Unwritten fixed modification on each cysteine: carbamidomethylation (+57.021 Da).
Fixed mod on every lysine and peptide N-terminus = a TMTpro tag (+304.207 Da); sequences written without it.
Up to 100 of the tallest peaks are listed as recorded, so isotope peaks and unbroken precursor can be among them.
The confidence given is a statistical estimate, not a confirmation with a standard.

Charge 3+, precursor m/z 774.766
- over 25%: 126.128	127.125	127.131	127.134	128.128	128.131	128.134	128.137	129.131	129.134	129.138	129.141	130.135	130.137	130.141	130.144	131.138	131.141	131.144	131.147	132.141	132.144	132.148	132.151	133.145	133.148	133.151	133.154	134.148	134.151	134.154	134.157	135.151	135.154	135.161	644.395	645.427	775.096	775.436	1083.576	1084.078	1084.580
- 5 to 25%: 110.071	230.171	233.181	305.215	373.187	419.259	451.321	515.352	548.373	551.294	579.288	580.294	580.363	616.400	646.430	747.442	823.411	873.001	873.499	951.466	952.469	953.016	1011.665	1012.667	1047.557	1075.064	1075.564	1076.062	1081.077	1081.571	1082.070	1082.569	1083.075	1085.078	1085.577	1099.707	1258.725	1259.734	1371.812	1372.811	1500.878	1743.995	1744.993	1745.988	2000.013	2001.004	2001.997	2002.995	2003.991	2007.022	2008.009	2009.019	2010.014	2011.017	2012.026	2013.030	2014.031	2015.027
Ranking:
#1 NCPFQLCSPIRPPK	99%
Calculated mass: 2321.2634 Da
Explained intensity: 73%
Cleavages seen: 9 of 13
Protein match: Prolyl endopeptidase-like (PREPL, Q4J6C6)
Position in protein: 403-416
Observed mass: 2321.276 Da
What each peak is:
126.128 tag reporter
127.125 tag reporter
127.131 tag reporter
127.134 tag reporter
128.128 tag reporter
128.131 tag reporter
128.134 tag reporter
128.137 tag reporter
129.131 tag reporter
129.134 tag reporter
129.138 tag reporter
129.141 tag reporter
130.135 tag reporter
130.137 tag reporter
130.141 tag reporter
130.144 tag reporter
131.138 tag reporter
131.141 tag reporter
131.144 tag reporter
131.147 tag reporter
132.141 tag reporter
132.144 tag reporter
132.148 tag reporter
132.151 tag reporter
133.145 tag reporter
133.148 tag reporter
133.151 tag reporter
133.154 tag reporter
134.148 tag reporter
134.151 tag reporter
134.154 tag reporter
134.157 tag reporter
135.151 tag reporter
135.154 tag reporter
135.161 tag reporter
305.215 intact tag
373.187 internal PFQ
419.259 b1+
451.321 y1+
548.373 y2+
551.294 a2+
579.288 b2+
580.294 b2+ M+1
645.427 y3+
646.430 y3+ M+1
823.411 b4+
951.466 b5+
952.469 b5+ M+1
1011.665 y6+
1012.667 y6+ M+1
1258.725 y8+
1259.734 y8+ M+1
1371.812 y9+
1372.811 y9+ M+1
1743.995 y12+

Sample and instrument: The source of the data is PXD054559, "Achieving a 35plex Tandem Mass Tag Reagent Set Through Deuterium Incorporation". organism=Homo sapiens. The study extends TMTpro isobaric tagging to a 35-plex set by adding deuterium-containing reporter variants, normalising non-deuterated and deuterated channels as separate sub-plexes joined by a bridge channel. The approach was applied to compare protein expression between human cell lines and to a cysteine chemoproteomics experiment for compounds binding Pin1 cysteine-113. Cleavage enzyme: trypsin. Precursors were fragmented using HCD.